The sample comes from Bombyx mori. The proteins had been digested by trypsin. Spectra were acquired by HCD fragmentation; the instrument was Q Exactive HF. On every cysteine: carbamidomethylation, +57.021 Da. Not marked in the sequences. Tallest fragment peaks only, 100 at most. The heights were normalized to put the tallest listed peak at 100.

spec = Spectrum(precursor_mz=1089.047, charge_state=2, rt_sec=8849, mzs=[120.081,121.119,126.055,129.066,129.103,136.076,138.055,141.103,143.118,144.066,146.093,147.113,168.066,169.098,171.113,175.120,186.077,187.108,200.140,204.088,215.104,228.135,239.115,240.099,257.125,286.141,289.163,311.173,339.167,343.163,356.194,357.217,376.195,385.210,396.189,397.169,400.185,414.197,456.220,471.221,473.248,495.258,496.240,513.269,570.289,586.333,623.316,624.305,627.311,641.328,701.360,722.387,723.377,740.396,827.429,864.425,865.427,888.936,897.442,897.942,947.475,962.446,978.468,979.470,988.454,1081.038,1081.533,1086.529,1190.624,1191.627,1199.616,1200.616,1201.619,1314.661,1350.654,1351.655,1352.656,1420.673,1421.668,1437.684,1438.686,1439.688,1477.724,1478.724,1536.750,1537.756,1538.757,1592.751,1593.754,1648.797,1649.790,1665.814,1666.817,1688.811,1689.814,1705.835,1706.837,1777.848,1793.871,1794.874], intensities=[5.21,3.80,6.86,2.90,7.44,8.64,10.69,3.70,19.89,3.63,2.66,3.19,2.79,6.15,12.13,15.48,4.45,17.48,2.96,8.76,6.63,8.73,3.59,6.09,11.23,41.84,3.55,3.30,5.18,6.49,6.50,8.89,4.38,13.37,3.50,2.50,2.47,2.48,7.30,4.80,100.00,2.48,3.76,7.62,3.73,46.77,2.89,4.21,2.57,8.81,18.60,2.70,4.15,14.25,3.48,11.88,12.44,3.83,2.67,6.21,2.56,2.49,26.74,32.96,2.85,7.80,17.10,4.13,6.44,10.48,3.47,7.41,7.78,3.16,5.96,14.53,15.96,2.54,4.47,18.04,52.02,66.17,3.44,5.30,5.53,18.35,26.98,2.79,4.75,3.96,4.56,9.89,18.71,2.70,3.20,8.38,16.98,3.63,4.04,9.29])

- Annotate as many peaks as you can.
  473.248 (y4), 586.333 (y5), 286.141 (b3), 979.470 (y8 13C), 978.468 (y8), 143.118 (a2), 701.360 (y6), 1437.684 (y12), 187.108 (internal VS), 175.120 (y1), 740.396 (b7), 385.210 (b4), 865.427 (y7 13C), 171.113 (b2), 864.425 (y7), 257.125 (internal QQ), 357.217 (a4), 641.328 (b6), 228.135 (internal VQ), 136.076 (imm Y), 513.269 (b5), 456.220 (y4-NH3), 215.104 (internal DV), 356.194 (internal VQQ), 343.163 (internal DVQ), 1190.624 (y10), 169.098 (internal VS-H2O), 1350.654 (y11), 1536.750 (y13), 471.221 (internal DVQQ), 376.195 (y3), 624.305 (b6-NH3), 723.377 (b7-NH3), 1086.529 (b10), 496.240 (b5-NH3), 289.163 (y2), 827.429 (b8), 1199.616 (b11), 200.140 (internal VQ-CO), 623.316 (b6-H2O), 722.387 (b7-H2O), 495.258 (b5-H2O)

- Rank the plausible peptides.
  GIDVQQVSCVINYDLPSNR 0.99

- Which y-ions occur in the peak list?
  y1, y2, y3, y4, y5, y6, y7, y8, y10, y11, y12 and y13.